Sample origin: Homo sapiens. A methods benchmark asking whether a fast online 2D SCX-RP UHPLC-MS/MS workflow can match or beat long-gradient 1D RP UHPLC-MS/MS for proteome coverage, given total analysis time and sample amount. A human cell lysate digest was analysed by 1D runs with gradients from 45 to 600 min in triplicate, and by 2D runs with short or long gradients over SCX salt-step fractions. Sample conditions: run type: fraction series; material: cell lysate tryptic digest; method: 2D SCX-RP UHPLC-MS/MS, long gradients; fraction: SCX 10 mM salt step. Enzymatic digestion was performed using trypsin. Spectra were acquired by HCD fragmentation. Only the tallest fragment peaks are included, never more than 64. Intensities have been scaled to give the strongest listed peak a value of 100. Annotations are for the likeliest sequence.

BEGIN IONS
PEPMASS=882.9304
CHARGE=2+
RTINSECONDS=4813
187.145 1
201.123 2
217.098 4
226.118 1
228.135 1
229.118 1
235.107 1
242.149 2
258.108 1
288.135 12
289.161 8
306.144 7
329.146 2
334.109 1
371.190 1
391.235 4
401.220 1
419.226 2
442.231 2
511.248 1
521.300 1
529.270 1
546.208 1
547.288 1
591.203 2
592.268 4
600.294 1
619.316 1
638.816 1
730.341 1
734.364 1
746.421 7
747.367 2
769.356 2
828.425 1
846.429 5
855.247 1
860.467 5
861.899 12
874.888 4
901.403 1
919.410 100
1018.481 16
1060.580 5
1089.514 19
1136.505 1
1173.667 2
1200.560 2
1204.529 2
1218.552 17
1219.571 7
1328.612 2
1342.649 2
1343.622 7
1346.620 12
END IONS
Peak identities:
217.098 b2-H2O
235.107 b2
242.149 LQ internal
258.108 QQ[Deamidated] internal
288.135 b3-H2O
289.161 y2
306.144 b3
329.146 QQ[Deamidated]A internal
371.190 LQQ[Deamidated] internal
391.235 a4
401.220 b4-H2O
419.226 b4
442.231 ALQQ[Deamidated] internal
529.270 b5-H2O
547.288 b5
592.268 y5
747.367 b7
828.425 b8-H2O
846.429 b8
901.403 y8-H2O
919.410 y8
1018.481 y9
1089.514 y10
1200.560 y11-H2O
1218.552 y11
1328.612 y12-H2O
1346.620 y12
Match: FSALQQ[Deamidated]AVPTESTDNR (confidence 0.99)
PTMs: deamidation on Q6
Formula: C74H117N21O29
Calculated mass: 1763.8326 Da
Error: +7.7 ppm
Matched intensity: 76%
Backbone bonds with an ion: 9 of 15
Taxon: Homo sapiens
Measured neutral mass: 1763.846 Da
Order not fixed by the main ion series: F1-S2, P9-E11, S12-D14, N15-R16